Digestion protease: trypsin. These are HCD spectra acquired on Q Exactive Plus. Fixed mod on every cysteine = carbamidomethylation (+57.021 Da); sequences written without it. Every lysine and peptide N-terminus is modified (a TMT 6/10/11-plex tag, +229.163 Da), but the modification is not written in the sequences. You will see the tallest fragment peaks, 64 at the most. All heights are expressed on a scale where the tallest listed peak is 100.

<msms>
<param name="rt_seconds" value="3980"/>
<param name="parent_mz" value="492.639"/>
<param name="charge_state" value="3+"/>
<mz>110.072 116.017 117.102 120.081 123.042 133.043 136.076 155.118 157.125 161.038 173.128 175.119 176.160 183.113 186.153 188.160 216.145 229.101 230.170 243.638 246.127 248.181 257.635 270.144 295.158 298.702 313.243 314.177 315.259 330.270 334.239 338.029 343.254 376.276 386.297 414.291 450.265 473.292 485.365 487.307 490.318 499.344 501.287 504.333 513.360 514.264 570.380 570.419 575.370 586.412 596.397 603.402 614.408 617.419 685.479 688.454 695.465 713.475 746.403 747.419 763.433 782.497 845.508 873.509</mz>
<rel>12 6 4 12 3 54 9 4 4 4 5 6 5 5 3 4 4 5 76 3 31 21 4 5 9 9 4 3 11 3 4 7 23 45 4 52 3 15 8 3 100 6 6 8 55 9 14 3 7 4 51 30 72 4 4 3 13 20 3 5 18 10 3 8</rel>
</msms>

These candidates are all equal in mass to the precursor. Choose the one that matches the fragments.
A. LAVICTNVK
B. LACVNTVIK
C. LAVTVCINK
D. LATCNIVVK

Option C.

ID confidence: 99%
Identified fragments: imm. C(cam) 133.043; whole tag 230.170; a1 315.259; b1 343.254; y1 376.276; a2 386.297; b2 414.291; y2-17 473.292; a3 485.365; y2 490.318; b3 513.360; a4 586.412; b4-18 596.397; y3 603.402; b4 614.408; a5 685.479; b5-18 695.465; b5 713.475; y4-17 746.403; y4 763.433; a6 845.508; b6 873.509